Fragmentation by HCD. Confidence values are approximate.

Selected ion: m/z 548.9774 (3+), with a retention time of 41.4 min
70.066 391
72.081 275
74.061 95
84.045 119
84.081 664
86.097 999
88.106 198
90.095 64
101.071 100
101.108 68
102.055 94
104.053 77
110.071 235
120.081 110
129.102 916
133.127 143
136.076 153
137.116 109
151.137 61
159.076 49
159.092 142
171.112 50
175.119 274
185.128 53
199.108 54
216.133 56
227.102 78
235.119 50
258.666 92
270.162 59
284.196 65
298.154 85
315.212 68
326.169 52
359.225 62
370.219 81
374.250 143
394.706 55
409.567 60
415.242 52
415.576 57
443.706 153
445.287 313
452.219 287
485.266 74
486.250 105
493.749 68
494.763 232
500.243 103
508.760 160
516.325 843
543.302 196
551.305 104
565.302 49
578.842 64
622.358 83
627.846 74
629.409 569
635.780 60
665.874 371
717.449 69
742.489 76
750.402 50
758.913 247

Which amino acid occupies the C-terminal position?
R, that is, arginine.

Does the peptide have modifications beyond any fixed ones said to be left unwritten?
No, there is none to report.

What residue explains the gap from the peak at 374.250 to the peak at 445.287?
The residue mass of alanine (A) is 71.037, which matches the gap of 71.037.

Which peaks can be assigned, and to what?
175.119 = y1 +R; 374.250 = y3 +AK; 445.287 = y4 +A; 516.325 = y5 +A; 258.666 = y5(2+); 629.409 = y6 +I; 742.489 = y7 +I; 578.842 = y11(2+); 622.358 = y12(2+) +S; 415.242 = y12(3+); 665.874 = y13(2+) +S; 758.913 = y14(2+) +W; 394.706 = b7(2+); 452.219 = b8(2+) +D; 508.760 = b9(2+) +I; 565.302 = b10(2+) +I; 750.402 = y14-NH3(2+); 298.154 = b2-NH3; 443.706 = b8-NH3(2+); 500.243 = b9-NH3(2+); 101.108 = a1; 543.302 = prec-NH3(3+); 185.128 = IA internal; 216.133 = SK internal; 84.081 = imm K-NH3; 86.097 = imm L/I; 159.092 = imm W; 415.576 = y12(3+) 13C

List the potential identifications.
KWSSKGNDIIAAAKR, almost certain